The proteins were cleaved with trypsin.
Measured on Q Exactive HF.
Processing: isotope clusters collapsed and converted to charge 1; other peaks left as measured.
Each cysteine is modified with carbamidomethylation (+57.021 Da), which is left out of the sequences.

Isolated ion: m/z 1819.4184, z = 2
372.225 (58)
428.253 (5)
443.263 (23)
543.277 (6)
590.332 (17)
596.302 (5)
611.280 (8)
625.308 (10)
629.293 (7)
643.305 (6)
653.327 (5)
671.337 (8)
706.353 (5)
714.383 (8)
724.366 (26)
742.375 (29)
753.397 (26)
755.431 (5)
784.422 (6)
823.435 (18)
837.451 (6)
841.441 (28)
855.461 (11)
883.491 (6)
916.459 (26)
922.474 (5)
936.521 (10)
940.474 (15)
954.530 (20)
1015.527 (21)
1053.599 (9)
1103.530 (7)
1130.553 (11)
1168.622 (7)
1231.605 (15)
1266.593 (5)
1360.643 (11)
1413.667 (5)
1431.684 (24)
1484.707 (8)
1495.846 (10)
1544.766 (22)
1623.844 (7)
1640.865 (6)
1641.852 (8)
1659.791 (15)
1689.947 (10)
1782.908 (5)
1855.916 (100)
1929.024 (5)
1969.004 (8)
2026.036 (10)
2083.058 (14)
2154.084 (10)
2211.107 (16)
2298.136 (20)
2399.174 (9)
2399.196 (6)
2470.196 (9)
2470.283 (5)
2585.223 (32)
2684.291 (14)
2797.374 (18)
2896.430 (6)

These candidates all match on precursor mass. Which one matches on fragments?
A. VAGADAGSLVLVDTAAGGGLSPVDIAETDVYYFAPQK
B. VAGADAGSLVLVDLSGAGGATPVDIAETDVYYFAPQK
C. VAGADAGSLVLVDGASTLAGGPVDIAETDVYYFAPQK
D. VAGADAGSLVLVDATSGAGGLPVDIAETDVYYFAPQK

The answer is D, VAGADAGSLVLVDATSGAGGLPVDIAETDVYYFAPQK. b and y ions matched to peaks: 26 for A, 25 for B, 26 for C and 31 for D.

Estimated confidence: secure
What each peak is:
y3 +PQK: 372.225
y4 +A: 443.263
y5 +F: 590.332
y6 +Y: 753.397
y7 +Y: 916.459
y8 +V: 1015.527
y9 +D: 1130.553
y10 +T: 1231.605
y11 +E: 1360.643
y12 +A: 1431.684
y13 +I: 1544.766
y14 +D: 1659.791
y16 +PV: 1855.916
y17 +L: 1969.004
y18 +G: 2026.036
y19 +G: 2083.058
y20 +A: 2154.084
y21 +G: 2211.107
y22 +S: 2298.136
y23 +T: 2399.174
y24 +A: 2470.196
y25 +D: 2585.223
y26 +V: 2684.291
y27 +L: 2797.374
b8: 629.293
b9 +L: 742.375
b10 +V: 841.441
b11 +L: 954.530
b12 +V: 1053.599
b13 +D: 1168.622
b21: 1782.908
y12-H2O: 1413.667
b8-H2O: 611.280
b9-H2O: 724.366
b10-H2O: 823.435
b11-H2O: 936.521
a9: 714.383